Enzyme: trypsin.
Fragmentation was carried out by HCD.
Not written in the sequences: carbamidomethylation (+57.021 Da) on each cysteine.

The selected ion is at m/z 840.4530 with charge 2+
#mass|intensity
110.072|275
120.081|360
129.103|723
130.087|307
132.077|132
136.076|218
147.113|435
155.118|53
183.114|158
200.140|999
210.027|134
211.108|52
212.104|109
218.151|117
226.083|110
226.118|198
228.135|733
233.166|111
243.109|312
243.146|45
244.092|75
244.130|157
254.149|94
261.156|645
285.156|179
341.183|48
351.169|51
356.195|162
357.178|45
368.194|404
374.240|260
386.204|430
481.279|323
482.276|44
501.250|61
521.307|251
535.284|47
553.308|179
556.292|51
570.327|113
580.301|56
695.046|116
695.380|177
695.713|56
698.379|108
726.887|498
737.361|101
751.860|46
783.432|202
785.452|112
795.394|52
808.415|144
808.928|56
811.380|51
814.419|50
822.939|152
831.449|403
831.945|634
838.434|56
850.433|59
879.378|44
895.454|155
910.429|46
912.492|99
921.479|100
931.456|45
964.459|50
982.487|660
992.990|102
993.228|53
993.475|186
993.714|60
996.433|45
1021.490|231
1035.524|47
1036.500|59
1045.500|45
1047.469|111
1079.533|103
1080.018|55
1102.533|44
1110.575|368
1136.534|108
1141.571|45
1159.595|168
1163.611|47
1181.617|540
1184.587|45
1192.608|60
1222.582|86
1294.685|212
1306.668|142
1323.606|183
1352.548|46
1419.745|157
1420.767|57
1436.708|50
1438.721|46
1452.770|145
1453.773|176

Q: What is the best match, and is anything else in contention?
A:
1. NLGTIAKSGTSEFLNK (near certain, 99%)

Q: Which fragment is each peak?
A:
a(2): 200.140
b(2): 228.135
y(1)-H2O: 129.103
y(9): 982.487
y(2): 261.156
parent-NH3++: 831.945
y(11): 1181.617
y(14)++: 726.887
y(1): 147.113
b(4): 386.204
b(4)-H2O: 368.194
parent-H2O++: 831.449
y(10): 1110.575
immonium F: 120.081
b(5)-H2O: 481.279
y(1)-NH3: 130.087
y(3): 374.240
y(4): 521.307
y(15)++: 783.432
b(3): 285.156
y(14) isotope: 1453.773
b(12): 1159.595
y(2)-NH3: 244.130
b(14): 1419.745
y(8): 895.454
y(14): 1452.770
b(13): 1306.668
b(6): 570.327
b(8): 785.452
y(13)++: 698.379
b(12)++: 580.301
y(7): 838.434
b(2)-NH3: 211.108
y(11)-H2O: 1163.611
y(2)-H2O: 243.146

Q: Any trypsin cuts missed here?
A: Yes, 1: after K7.

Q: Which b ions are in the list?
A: b2, b3, b4, b6, b8, b12, b13 and b14.

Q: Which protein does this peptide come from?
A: Endoplasmin (HSP90B1, P14625), residues 162 to 177.